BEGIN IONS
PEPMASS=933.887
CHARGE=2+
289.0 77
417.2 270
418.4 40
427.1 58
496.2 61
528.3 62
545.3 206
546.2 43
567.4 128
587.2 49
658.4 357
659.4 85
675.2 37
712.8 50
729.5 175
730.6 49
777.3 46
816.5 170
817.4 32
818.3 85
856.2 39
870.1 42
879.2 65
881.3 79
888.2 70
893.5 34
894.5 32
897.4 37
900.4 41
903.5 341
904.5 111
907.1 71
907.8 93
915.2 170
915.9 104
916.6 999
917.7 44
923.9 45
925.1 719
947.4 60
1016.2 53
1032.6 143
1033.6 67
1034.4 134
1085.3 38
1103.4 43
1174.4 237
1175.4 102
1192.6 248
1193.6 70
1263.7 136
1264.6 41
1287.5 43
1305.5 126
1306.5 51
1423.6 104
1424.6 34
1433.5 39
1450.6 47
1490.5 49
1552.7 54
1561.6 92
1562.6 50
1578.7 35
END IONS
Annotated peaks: y5 (417.2) | y6 +Q (545.3) | y7 +L (658.4) | y8 +A (729.5) | y9 +S (816.5) | y10 +S (903.5) | y11 +E (1032.6) | y12 +C(cam) (1192.6) | y13 +A (1263.7) | y14 +C(cam) (1423.6) | y15 +E (1552.7) | y16^2 +E(cam) (870.1) | b5 (675.2) | b12 (1450.6) | b14 +GA (1578.7) | y6-NH3 (528.3) | b3-NH3 (427.1) | b4-NH3 (587.2) | b6-NH3 (818.3) | b7-NH3 (947.4) | b8-NH3 (1034.4) | b11-NH3 (1305.5) | b12-NH3 (1433.5) | b13-NH3 (1490.5) | b14-NH3 (1561.6) | precursor-H2O^2 (925.1) | y6 M+1 (546.2) | y7 M+1 (659.4) | y8 M+1 (730.6) | y10 M+1 (904.5) | y11 M+1 (1033.6) | y12 M+1 (1193.6) | y13 M+1 (1264.6) | b11-NH3 M+1 (1306.5) | y14 M+1 (1424.6) | b14-NH3 M+1 (1562.6)
Leading candidate: QE(cam)EC(cam)AC(cam)ESSALQGAGGR (prob. 50%); else QEE(cam)C(cam)AC(cam)ESSALQGAGGR (prob. 10%); else (cam)-QEEC(cam)AC(cam)ESSALQGAGGR (prob. 10%)
Precursor neutral mass: 1865.759 Da

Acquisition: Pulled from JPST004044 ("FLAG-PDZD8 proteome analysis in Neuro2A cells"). The sample under study is from Mus musculus. Sample conditions: strain: Neuro2A; material: cells; extract: FLAG immunoprecipitate. Protease used: trypsin. Instrument for these spectra: LTQ Orbitrap. Fragments were measured at unit resolution, so match them within 0.5 m/z.